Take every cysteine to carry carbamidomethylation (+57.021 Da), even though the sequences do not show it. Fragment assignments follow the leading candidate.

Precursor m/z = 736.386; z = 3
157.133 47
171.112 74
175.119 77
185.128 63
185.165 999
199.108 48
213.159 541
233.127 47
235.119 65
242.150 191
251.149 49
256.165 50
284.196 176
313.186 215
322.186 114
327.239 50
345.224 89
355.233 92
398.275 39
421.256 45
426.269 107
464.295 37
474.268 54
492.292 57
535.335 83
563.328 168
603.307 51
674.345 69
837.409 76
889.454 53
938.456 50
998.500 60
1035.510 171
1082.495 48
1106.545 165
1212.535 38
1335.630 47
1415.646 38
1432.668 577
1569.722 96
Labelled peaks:
y1 +R: 175.119
y3 +GL: 345.224
y4 +E: 474.268
y5 +E: 603.307
y6 +A: 674.345
y7 +Y: 837.409
y8 +T: 938.456
y9 +P: 1035.510
y10 +A: 1106.545
y13 +PND: 1432.668
y14 +H: 1569.722
b2 +VL: 213.159
b3 +A: 284.196
b4 +A: 355.233
y13-NH3: 1415.646
a2: 185.165
a4: 327.239
int. LA-CO: 157.133
int. AV: 171.112
int. LA: 185.128
int. PT: 199.108
int. HP: 235.119
int. AAV: 242.150
int. IH: 251.149
int. LAA: 256.165
int. AAVA: 313.186
int. AIH: 322.186
int. VAIH: 421.256
Call: VLAAVAIHPNDAPTYAEEGLR
Certainty: secure, 99%
Molecular formula: C98H155N27O31
Matched intensity: 85%
Observed mass: 2206.136 Da

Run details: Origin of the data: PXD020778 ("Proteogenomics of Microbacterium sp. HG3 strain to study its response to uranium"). Organism: Microbacterium sp. Experimental condition: strain: HG3. The digesting enzyme was trypsin. MS used: Q Exactive HF.